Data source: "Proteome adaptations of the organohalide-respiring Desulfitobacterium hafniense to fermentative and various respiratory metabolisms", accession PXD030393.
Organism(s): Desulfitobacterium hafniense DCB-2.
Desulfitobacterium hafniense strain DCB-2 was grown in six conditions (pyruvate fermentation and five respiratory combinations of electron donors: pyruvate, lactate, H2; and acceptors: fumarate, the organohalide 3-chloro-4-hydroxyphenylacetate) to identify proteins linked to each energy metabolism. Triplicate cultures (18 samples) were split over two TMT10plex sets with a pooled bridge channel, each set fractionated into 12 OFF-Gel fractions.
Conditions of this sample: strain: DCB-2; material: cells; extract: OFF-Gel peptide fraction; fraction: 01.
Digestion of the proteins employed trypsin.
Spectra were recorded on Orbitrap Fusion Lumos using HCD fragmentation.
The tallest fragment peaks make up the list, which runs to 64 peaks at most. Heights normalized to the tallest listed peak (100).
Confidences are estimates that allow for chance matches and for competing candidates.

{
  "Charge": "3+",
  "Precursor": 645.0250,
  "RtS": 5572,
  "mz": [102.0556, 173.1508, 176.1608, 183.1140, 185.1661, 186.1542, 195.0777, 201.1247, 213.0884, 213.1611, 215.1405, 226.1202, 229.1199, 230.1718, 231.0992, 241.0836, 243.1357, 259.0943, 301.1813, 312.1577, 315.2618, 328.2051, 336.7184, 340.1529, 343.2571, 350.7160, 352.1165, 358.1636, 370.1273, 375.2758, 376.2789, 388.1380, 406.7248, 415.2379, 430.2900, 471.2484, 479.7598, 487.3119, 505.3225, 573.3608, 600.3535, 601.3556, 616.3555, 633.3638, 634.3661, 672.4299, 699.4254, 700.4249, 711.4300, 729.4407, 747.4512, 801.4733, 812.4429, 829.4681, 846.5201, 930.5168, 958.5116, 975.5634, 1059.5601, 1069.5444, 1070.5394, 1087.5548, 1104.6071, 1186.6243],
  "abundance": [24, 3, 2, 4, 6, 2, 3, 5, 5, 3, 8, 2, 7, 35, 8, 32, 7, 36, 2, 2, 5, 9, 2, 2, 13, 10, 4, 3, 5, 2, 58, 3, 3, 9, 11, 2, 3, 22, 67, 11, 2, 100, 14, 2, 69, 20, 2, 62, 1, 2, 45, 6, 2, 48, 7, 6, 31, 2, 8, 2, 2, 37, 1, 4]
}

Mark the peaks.
y1 +K(+229.16) at 376.2789, y2 +E at 505.3225, y3 +E at 634.3661, y4 +L at 747.4512, y5 +V at 846.5201, y6 +E at 975.5634, y7 +E at 1104.6071, b1 +(+229.16)-L at 343.2571, b2 +S at 430.2900, b3 +G at 487.3119, b4 +N at 601.3556, b5 +V at 700.4249, b6 +E at 829.4681, b7 +E at 958.5116, b8 +E at 1087.5548, b9 +V at 1186.6243, y3-H2O at 616.3555, y4-H2O at 729.4407, b6-NH3 at 812.4429, b8-H2O at 1069.5444, a1 at 315.2618, a4 at 573.3608, a5 at 672.4299, a6 at 801.4733, a7 at 930.5168, a8 at 1059.5601, internal VL-CO at 185.1661, internal VE-CO at 201.1247, internal VL at 213.1611, internal LE-CO at 215.1405, internal VE at 229.1199, internal EE-CO at 231.0992, internal EE-H2O at 241.0836, internal LE at 243.1357, internal EE at 259.0943, internal VEE-H2O at 340.1529, internal VEE at 358.1636, internal EEE-H2O at 370.1273, internal EEE at 388.1380, internal EEVL at 471.2484, immonium E at 102.0556, tag ion at 230.1718, b8-H2O M+1 at 1070.5394

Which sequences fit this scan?
(+229.16)-LSGNVEEEVLEEK(+229.16)
How sure: confident, 99%

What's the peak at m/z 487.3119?
The ion b3 gives the peak at m/z 487.3119; it corresponds to the first 3 residues (LSG), charge 1+.

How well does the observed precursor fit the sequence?
Calculation gives m/z 645.0225, hence an error of +3.8 ppm.

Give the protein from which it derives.
Thioredoxin domain protein (Dhaf_0241, B8G0P0), residues 89 to 101.

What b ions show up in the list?
b1, b2, b3, b4, b5, b6, b7, b8 and b9.